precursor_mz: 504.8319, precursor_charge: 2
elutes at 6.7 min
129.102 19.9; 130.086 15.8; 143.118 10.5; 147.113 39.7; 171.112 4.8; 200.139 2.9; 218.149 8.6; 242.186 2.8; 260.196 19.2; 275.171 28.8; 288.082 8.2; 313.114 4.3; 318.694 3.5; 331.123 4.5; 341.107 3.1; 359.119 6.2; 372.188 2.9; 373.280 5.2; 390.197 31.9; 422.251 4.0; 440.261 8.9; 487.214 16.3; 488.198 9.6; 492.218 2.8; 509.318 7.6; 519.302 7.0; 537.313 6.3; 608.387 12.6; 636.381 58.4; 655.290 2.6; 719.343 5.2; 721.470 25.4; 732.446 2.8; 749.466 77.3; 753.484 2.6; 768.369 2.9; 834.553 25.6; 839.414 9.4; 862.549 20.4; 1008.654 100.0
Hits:
1. RVPSPVLIK (confident, 99%)
Matched intensity: 74%
Bond coverage: 6 of 8
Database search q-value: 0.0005
Measured neutral mass: 1007.649 Da
Residues whose order the peaks leave open: R1-V2, P3-S4
Ions assigned: precursor 1008.654 | b7 749.466 | b6 636.381 | y1 147.113 | a8 834.553 | a7 721.470 | b8 862.549 | y1-H2O 129.102 | y2 260.196 | y1-NH3 130.086 | a6 608.387 | b4 440.261 | a5 509.318 | b5-H2O 519.302 | b5 537.313 | y3 373.280 | b4-H2O 422.251 | b6++ 318.694 | y2-H2O 242.186 | b7-NH3 732.446 | y7 753.484

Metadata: Digestion protease: trypsin. Spectrometer: Orbitrap Fusion Lumos.